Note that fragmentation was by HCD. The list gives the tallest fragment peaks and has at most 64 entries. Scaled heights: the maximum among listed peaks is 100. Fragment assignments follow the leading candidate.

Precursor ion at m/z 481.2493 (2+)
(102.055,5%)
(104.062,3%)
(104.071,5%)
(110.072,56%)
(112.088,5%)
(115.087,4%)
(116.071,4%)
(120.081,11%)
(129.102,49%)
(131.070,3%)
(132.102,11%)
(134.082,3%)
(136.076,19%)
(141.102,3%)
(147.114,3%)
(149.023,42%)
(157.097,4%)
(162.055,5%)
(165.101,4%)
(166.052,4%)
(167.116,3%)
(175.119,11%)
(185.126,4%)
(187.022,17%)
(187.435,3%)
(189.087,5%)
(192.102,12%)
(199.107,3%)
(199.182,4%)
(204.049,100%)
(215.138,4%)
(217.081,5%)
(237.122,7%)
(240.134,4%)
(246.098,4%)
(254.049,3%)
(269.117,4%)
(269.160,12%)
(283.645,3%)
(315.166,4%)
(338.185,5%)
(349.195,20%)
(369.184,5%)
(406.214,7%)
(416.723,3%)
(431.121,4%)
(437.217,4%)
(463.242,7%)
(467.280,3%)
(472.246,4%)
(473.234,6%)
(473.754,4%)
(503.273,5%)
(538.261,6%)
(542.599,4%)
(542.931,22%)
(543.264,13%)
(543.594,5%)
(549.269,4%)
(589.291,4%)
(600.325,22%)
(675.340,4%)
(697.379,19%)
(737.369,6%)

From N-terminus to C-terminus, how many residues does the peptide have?
The peptide is 8 residues long.

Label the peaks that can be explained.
{"132.102": "y(1)+ +I", "269.160": "y(2)+ +H", "406.214": "y(3)+ +H", "503.273": "y(4)+ +P", "600.325": "y(5)+ +P", "697.379": "y(6)+ +P", "349.195": "y(6)++", "538.261": "b(5)-H2O+", "237.122": "a(2)+", "472.246": "prec-H2O++", "110.072": "H immonium", "136.076": "Y immonium"}

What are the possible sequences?
YTPPPHHI
Posterior probability: 0.99

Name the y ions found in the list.
y1, y2, y3, y4, y5 and y6.

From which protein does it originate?
NADH dehydrogenase [ubiquinone] iron-sulfur protein 5 (NDUFS5, O43920), residues 92 to 99.

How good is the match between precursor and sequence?
Referenced to the computed m/z of 481.2482, the error is +2.4 ppm.